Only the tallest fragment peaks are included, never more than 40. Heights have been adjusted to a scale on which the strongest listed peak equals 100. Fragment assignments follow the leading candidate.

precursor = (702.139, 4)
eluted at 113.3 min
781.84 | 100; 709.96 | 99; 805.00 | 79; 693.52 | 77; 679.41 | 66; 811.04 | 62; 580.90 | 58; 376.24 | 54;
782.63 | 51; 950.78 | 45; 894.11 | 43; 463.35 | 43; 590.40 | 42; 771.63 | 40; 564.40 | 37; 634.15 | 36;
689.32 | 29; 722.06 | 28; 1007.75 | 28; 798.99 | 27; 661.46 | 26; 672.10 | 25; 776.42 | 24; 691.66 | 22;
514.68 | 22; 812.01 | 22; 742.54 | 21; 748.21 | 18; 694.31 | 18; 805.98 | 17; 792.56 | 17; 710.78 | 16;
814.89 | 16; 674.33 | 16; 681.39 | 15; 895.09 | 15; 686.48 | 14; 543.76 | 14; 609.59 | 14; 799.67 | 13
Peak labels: 376.24 -> y1 | 463.35 -> y2 | 564.40 -> y3 | 679.41 -> y4 | 792.56 -> y5 | 580.90 -> b7²⁺ | 609.59 -> b8²⁺ | 722.06 -> b10²⁺ | 771.63 -> b11²⁺ | 894.11 -> b14²⁺ | 950.78 -> b15²⁺ | 1007.75 -> b16²⁺ | 661.46 -> y4-H2O
Interpretation: [+229.1629]-GSGGEWK[+229.1629]GPQVSSALNLDTSK[+229.1629]
Posterior probability: 0.99
Theoretical neutral mass: 2804.5277 Da
Share of listed intensity explained: 35%
Cleavages seen: 11 of 20
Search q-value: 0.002
Protein match: Neuroblast differentiation-associated protein AHNAK (AHNAK, Q09666)
Residues: 5592-5612
Precursor neutral mass: 2804.527 Da

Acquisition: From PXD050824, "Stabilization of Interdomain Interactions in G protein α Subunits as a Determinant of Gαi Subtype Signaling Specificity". Sampled organism(s): Homo sapiens. Peptides were produced with trypsin as the protease. Peptides were fragmented with CID and the spectra were recorded on Orbitrap Fusion. The fragment scans are low resolution (about ±0.5 m/z).